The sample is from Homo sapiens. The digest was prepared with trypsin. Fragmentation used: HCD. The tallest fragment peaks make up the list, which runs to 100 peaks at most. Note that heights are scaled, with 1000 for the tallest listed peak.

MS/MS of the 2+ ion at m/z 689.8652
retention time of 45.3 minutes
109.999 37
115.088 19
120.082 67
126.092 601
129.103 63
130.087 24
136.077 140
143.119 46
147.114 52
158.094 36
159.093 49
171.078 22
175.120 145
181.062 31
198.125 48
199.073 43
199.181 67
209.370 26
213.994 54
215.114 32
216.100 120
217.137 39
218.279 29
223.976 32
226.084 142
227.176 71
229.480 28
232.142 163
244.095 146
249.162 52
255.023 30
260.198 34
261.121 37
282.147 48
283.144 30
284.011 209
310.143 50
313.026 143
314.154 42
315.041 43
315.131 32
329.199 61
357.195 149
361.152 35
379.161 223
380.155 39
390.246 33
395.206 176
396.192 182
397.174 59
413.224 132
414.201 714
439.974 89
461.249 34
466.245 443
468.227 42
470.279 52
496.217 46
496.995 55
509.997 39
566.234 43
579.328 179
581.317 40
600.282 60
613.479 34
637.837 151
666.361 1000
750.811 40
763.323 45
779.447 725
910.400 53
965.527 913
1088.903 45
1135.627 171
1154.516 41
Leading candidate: NEK[Acetyl]WLSIAYGR - 98%
Modifications: acetylation on K3
Elemental formula: C63H95N17O18
Theoretical neutral mass: 1377.7041 Da
Precursor mass error: +8.5 ppm
Cleavages seen: 9 of 10
Measured neutral mass: 1377.716 Da
Order taken from the database: N1-E2
Explained peaks:
y6 666.361
y8 965.527
y7 779.447
b3 414.201
immonium K(ac)-NH3 126.092
y4 466.245
b3-H2O 396.192
y5 579.328
y3 395.206
y9 1135.627
y2 232.142
internal-K[Acetyl]W 357.195
b2 244.095
y1 175.120
b2-H2O 226.084
immonium Y 136.077
a2 216.100
internal-K[Acetyl]W-CO 329.199
b4 600.282
b3-NH3 397.174
internal-K[Acetyl]WL 470.279
immonium W 159.093
immonium K(ac) 143.119
y1-NH3 158.094
y2-NH3 215.114